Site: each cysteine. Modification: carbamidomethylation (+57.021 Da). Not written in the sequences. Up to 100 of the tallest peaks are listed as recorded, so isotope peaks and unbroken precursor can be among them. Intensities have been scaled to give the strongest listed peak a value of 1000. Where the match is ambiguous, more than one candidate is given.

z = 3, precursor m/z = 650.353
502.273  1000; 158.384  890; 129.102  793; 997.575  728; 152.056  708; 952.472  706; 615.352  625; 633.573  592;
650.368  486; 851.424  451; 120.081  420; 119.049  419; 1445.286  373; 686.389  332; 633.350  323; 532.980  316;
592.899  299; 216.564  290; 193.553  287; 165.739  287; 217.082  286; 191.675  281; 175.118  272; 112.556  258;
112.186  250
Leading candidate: HLDVSALDTPTLALANAAR (highly likely)
PTMs: none
Elemental formula: C84H141N25O28
Share of listed intensity explained: 35%
Bond coverage: 6 of 18
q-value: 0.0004
Source protein: Putative inorganic phosphate export protein YjbB (yjbB, Q8X5Z7)
Position in protein: 319-337
Species: Escherichia coli
Observed mass: 1948.037 Da
Fragment ions:
y1+: 175.118
y5+: 502.273
y6+: 615.352
y7+: 686.389
y10+: 997.575
b8+: 851.424
b9+: 952.472

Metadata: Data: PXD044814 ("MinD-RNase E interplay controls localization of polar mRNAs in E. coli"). Sample: Escherichia coli. Experimental condition: strain: chi1488 (minicell-producing); material: minicells (cell poles); extract: anti-GFP pull-down of MS2-GFP-bound RNA, on-bead tryptic digest. Digestion: trypsin. Run on Q Exactive Plus. Charge deconvolution was applied to those fragments whose charge was readable.